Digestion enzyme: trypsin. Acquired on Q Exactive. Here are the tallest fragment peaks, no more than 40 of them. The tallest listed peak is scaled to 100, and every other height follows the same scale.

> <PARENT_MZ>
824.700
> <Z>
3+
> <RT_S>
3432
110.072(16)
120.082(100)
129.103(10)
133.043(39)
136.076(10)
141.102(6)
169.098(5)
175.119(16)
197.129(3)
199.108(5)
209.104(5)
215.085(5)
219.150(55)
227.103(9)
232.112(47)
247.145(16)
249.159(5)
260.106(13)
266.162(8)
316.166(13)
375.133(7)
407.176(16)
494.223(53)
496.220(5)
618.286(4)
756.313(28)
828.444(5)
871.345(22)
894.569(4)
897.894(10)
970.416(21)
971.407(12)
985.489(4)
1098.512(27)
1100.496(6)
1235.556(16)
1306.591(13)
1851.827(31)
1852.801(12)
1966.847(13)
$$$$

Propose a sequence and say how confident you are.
{"FVC[+57.0215]VDGPEFDAHKVDFDGMMR": "99%"}

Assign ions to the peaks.
110.072 imm. H, 120.082 imm. F, 133.043 imm. C(cam), 175.119 y(1), 199.108 PE-CO internal, 209.104 AH internal, 219.150 a(2), 227.103 PE internal, 232.112 VC[+57.0215]-CO internal, 247.145 b(2), 260.106 VC[+57.0215] internal, 266.162 HK internal, 375.133 C[+57.0215]VD internal, 407.176 b(3), 494.223 y(4), 618.286 y(10)^2, 756.313 y(6), 871.345 y(7), 897.894 y(15)^2, 970.416 y(8), 1098.512 y(9), 1235.556 y(10), 1306.591 y(11), 1851.827 y(16), 1966.847 y(17)

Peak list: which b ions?
b2 and b3.